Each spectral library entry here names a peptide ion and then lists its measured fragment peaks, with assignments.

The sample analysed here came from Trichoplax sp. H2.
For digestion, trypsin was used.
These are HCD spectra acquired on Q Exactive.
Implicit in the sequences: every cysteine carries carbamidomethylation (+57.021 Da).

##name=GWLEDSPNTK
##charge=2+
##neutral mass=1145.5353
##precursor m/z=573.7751
m/z & Relative intensity & ion \\
84.04 & 36 & imm E-H2O \\
84.08 & 10 & imm K-NH3 \\
85.04 & 8 &  \\
86.10 & 79 & imm L/I \\
96.76 & 11 &  \\
101.07 & 38 &  \\
110.07 & 21 &  \\
115.09 & 18 &  \\
120.08 & 12 &  \\
127.09 & 5 &  \\
129.10 & 25 & y1-H2O \\
130.06 & 9 &  \\
132.08 & 31 &  \\
136.08 & 6 &  \\
145.10 & 72 &  \\
147.11 & 16 & y1 \\
169.13 & 5 &  \\
173.09 & 99 &  \\
175.12 & 38 &  \\
181.10 & 5 &  \\
187.09 & 21 &  \\
187.14 & 29 &  \\
198.12 & 14 &  \\
201.12 & 5 &  \\
212.10 & 9 &  \\
215.14 & 27 &  \\
216.11 & 49 & a2 \\
226.12 & 38 &  \\
228.13 & 13 &  \\
229.12 & 12 &  \\
240.10 & 5 &  \\
243.13 & 5 &  \\
244.11 & 100 & b2 \\
249.12 & 9 &  \\
260.20 & 10 &  \\
274.14 & 12 &  \\
288.20 & 11 &  \\
328.16 & 5 &  \\
333.71 & 15 &  \\
354.18 & 16 &  \\
379.20 & 6 &  \\
416.26 & 15 &  \\
459.26 & 22 & y4 \\
476.93 & 16 &  \\
477.26 & 10 &  \\
482.60 & 22 &  \\
482.94 & 25 &  \\
483.27 & 9 &  \\
529.34 & 26 &  \\
546.29 & 17 & y5 \\
602.34 & 21 &  \\
610.84 & 13 &  \\
661.32 & 19 & y6 \\
665.87 & 8 &  \\
666.40 & 46 &  \\
723.40 & 30 &  \\
757.38 & 13 &  \\
765.47 & 13 &  \\
790.36 & 25 & y7 \\
819.42 & 10 &  \\
893.53 & 14 &  \\
903.44 & 30 & y8 \\
1021.58 & 10 &  \\
1092.62 & 5 &  \\
$$$$
Confidence in the match: almost certain, 99%

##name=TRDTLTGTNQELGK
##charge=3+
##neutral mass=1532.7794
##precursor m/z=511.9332
m/z & Relative intensity & ion \\
110.07 & 16 &  \\
120.08 & 100 &  \\
129.10 & 50 & y1-H2O \\
130.09 & 33 & y1-NH3 \\
132.08 & 12 &  \\
136.08 & 41 &  \\
143.12 & 34 &  \\
147.11 & 39 & y1 \\
155.12 & 8 &  \\
171.11 & 12 &  \\
175.12 & 9 &  \\
199.07 & 7 &  \\
201.12 & 11 &  \\
204.13 & 16 & y2 \\
221.13 & 27 &  \\
228.06 & 6 &  \\
244.17 & 29 &  \\
246.18 & 9 &  \\
253.35 & 7 &  \\
275.08 & 8 &  \\
317.22 & 11 & y3 \\
321.68 & 10 &  \\
344.68 & 12 & b6++ \\
350.19 & 9 &  \\
375.16 & 8 &  \\
403.16 & 10 &  \\
443.91 & 8 &  \\
473.27 & 28 &  \\
474.23 & 16 & b4 \\
507.24 & 8 &  \\
587.32 & 16 & b5 \\
620.32 & 8 &  \\
688.36 & 33 & b6 \\
739.34 & 9 &  \\
750.38 & 13 &  \\
776.36 & 16 &  \\
830.41 & 9 &  \\
846.43 & 7 & b8 \\
1053.95 & 8 &  \\
$$$$
Confidence in the match: almost certain, 99%